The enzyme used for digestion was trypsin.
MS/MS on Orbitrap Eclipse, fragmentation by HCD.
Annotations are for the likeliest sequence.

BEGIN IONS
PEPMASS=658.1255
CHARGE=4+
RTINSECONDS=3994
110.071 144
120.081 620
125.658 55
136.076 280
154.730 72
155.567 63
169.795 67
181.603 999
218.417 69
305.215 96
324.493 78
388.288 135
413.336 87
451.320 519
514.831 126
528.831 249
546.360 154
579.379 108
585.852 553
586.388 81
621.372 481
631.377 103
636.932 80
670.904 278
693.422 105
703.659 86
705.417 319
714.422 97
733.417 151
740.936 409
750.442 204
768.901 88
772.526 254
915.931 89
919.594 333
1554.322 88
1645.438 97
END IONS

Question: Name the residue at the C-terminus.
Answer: Lysine, K.

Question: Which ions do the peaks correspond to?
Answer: 451.32 -> y1; 579.38 -> y2; 693.42 -> y3; 750.44 -> y4; 546.36 -> b2; 772.53 -> b4; 919.59 -> b5; 528.83 -> b6 2+; 585.85 -> b7 2+; 621.37 -> b8 2+; 670.90 -> b9 2+; 714.42 -> b10 2+; 733.42 -> y4-NH3; 705.42 -> b10-H2O 2+; 740.94 -> b11-H2O 2+; 110.07 -> Imm-H; 120.08 -> Imm-F; 136.08 -> Imm-Y; 305.22 -> whole tag

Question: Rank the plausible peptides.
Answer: (tmtpro)-QLLLFHNAVSAYFAGNQK(tmtpro)
ID confidence: 99%